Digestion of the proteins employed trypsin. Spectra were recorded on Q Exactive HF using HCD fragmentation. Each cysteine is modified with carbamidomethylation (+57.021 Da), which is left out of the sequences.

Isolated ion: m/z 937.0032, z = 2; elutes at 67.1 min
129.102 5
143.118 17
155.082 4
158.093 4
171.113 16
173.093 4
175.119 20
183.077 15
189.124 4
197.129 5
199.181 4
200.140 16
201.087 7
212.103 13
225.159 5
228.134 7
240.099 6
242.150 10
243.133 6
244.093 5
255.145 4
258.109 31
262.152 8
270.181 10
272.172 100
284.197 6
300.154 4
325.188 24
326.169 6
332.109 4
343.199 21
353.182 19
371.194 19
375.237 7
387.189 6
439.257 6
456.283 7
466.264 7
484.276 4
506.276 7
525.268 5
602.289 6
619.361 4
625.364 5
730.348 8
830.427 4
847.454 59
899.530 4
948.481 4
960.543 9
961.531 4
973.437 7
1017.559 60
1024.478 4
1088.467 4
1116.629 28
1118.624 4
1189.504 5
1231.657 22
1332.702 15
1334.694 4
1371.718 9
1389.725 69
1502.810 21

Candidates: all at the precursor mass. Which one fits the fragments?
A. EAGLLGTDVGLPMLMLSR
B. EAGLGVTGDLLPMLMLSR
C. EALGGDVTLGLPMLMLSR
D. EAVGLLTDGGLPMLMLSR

The answer is A. Ion matches (b and y): 17 for A, 11 for B, 11 for C and 10 for D.

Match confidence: firm
Ion assignments: 143.118 is int. GL-CO, 158.093 is y1-NH3, 171.113 is int. GL, 173.093 is a2, 175.119 is y1, 183.077 is b2-H2O, 201.087 is b2, 240.099 is b3-H2O, 242.150 is int. AGL, 258.109 is b3, 262.152 is y2, 270.181 is int. VGL, 284.197 is int. GLL, 343.199 is a4, 353.182 is b4-H2O, 371.194 is b4, 375.237 is y3, 387.189 is int. LGTD, 456.283 is a5, 466.264 is b5-H2O, 484.276 is b5, 506.276 is y4, 619.361 is y5, 830.427 is y7-NH3, 847.454 is y7, 960.543 is y8, 1017.559 is y9, 1116.629 is y10, 1231.657 is y11, 1332.702 is y12, 1371.718 is y13-H2O, 1389.725 is y13, 1502.810 is y14